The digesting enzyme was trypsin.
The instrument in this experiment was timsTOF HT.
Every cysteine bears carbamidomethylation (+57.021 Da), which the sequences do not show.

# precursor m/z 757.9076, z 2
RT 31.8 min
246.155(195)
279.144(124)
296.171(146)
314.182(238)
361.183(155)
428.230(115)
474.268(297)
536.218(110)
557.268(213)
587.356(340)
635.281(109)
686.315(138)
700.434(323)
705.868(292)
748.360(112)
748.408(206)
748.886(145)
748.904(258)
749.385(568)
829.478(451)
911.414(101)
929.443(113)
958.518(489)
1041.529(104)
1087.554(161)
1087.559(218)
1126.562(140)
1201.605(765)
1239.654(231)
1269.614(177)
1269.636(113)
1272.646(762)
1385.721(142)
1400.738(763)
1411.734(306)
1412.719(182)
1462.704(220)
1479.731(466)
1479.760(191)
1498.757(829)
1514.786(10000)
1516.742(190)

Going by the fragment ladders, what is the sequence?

The precursor sits at m/z 757.9076 with charge 2+, so the neutral mass is 1513.801 Da.

For the y series, read from the C-terminus and start from water plus a proton (19.018):
y2 246.155: +227.137 = maybe A + R, or L/I + N, or Q + V; order not shown
y3 361.183: +115.028 = D
y4 474.268: +113.085 = L/I
y5 587.356: +113.088 = L/I
y6 700.434: +113.078 = L/I
y7 829.478: +129.044 = E
y8 958.518: +129.040 = E
y9 1087.559: +129.041 = E
y10 1201.605: +114.046 = N
y11 1272.646: +71.041 = A
y12 1400.738: +128.092 = K
Step from the final y ion to the whole peptide (MH+): 114.07 = N

b ions, from the N-terminus, starting at a proton (1.007):
b? 314.182: +313.175 = a gap (residues unknown)
b? 428.230: +114.048 = N
b? 557.268: +129.038 = E
b? 686.315: +129.047 = E
b? 1041.529: +355.214 = a gap (residues unknown)
b? 1269.636: +228.107 = maybe D + L/I, or E + V, or M + P; order not shown
Remaining mass between the last b ion and MH+ - H2O: 227.16 = maybe K + V; order not shown

So far the sequence reads NKANEEELLLD[227.137], with masses in place of the unread parts. L stands for leucine or isoleucine, which have the same mass.

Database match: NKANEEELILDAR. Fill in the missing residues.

The gap of 227.137 is AR, calculated 227.138.
The peptide's calculated mass is 1513.774 Da.

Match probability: 0.90
Labelled peaks:
* 1514.786 = precursor
* 1201.605 = y10
* 1400.738 = y12
* 1272.646 = y11
* 749.385 = precursor-NH3++
* 958.518 = y8
* 829.478 = y7
* 587.356 = y5
* 700.434 = y6
* 474.268 = y4
* 314.182 = b3
* 1087.559 = y9
* 557.268 = b5
* 246.155 = y2
* 361.183 = y3
* 296.171 = b3-H2O
* 748.886 = precursor-H2O++
* 686.315 = b6
* 428.230 = b4
* 1269.636 = b11
* 1041.529 = b9
* 911.414 = b8-NH3